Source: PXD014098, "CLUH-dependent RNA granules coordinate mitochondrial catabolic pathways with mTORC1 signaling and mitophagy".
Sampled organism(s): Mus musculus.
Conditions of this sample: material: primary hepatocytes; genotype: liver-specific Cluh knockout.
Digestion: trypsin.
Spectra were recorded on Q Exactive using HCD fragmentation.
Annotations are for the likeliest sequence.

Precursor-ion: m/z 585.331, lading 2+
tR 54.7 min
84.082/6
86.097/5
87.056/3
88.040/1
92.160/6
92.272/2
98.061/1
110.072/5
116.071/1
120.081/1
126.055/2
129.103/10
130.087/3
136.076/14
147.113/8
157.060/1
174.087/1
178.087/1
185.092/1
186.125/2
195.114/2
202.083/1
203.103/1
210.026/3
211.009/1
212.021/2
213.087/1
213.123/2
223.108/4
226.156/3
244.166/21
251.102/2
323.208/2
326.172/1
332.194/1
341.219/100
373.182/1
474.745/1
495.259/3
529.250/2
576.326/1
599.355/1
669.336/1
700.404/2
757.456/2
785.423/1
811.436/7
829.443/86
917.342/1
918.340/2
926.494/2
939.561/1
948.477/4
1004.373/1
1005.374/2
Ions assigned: y1 147.113, y2 244.166, y3 341.219, y8 939.561, b7 829.443, b8 926.494, y1-H2O 129.103, y1-NH3 130.087, y2-H2O 226.156, y3-H2O 323.208, b2-H2O 213.087, b3-H2O 326.172, b7-H2O 811.436, a2 203.103, p-H2O²⁺ 576.326, int PP 195.114, int RTD 373.182, imm(K-NH3) 84.082, imm(L/I) 86.097, imm(D) 88.040
Candidate peptides: {"ETLLRTDPPK": "90%"}
Modified residues: none
Chemical formula: C51H88N14O17
Matched intensity: 76%
Backbone bonds with an ion: 4 of 9
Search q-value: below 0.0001
Residues whose order the peaks leave open: E1-T2, L3-D7